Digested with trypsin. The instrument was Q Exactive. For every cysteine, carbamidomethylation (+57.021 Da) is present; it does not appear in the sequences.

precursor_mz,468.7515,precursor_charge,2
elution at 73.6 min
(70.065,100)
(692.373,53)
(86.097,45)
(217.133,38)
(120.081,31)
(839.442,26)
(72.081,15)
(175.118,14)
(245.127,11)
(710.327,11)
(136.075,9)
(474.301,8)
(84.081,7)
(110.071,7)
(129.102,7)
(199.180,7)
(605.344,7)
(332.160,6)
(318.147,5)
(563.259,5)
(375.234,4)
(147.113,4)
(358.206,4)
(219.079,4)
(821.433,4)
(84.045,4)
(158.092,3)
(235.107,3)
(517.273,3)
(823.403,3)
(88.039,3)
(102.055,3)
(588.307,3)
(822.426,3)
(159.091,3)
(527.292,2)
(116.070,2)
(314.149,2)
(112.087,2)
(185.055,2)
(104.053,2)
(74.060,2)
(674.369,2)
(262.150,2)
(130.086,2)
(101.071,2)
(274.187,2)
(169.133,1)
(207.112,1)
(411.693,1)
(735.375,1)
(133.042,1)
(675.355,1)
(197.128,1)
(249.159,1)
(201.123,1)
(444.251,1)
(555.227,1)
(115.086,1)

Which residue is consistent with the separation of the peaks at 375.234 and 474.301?
A gap of 99.067 fits valine (V), residue mass 99.068.

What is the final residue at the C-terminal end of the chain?
Arginine, written R.

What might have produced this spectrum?
PFSMVLSR
Assignment confidence: 99%

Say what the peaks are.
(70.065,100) [P immonium]
(692.373,53) [y6]
(86.097,45) [L/I immonium]
(217.133,38) [a2]
(120.081,31) [F immonium]
(839.442,26) [y7]
(72.081,15) [V immonium]
(175.118,14) [y1]
(245.127,11) [b2]
(710.327,11) [unassigned]
(136.075,9) [unassigned]
(474.301,8) [y4]
(84.081,7) [unassigned]
(110.071,7) [unassigned]
(129.102,7) [unassigned]
(199.180,7) [unassigned]
(605.344,7) [y5]
(332.160,6) [b3]
(318.147,5) [internal SMV]
(563.259,5) [unassigned]
(375.234,4) [y3]
(147.113,4) [unassigned]
(358.206,4) [y3-NH3]
(219.079,4) [internal SM]
(821.433,4) [y7-H2O]
(84.045,4) [unassigned]
(158.092,3) [y1-NH3]
(235.107,3) [internal FS]
(517.273,3) [unassigned]
(823.403,3) [unassigned]
(88.039,3) [unassigned]
(102.055,3) [unassigned]
(588.307,3) [unassigned]
(822.426,3) [unassigned]
(159.091,3) [unassigned]
(527.292,2) [unassigned]
(116.070,2) [unassigned]
(314.149,2) [b3-H2O]
(112.087,2) [R-NH3 immonium]
(185.055,2) [unassigned]
(104.053,2) [M immonium]
(74.060,2) [unassigned]
(674.369,2) [y6-H2O]
(262.150,2) [y2]
(130.086,2) [unassigned]
(101.071,2) [unassigned]
(274.187,2) [unassigned]
(169.133,1) [unassigned]
(207.112,1) [internal FS-CO]
(411.693,1) [unassigned]
(735.375,1) [unassigned]
(133.042,1) [unassigned]
(675.355,1) [b6]
(197.128,1) [unassigned]
(249.159,1) [unassigned]
(201.123,1) [internal LS]
(444.251,1) [unassigned]
(555.227,1) [unassigned]
(115.086,1) [unassigned]

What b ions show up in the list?
b2, b3 and b6.

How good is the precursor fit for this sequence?
The m/z should be 468.7522 in theory, so the error is -1.5 ppm.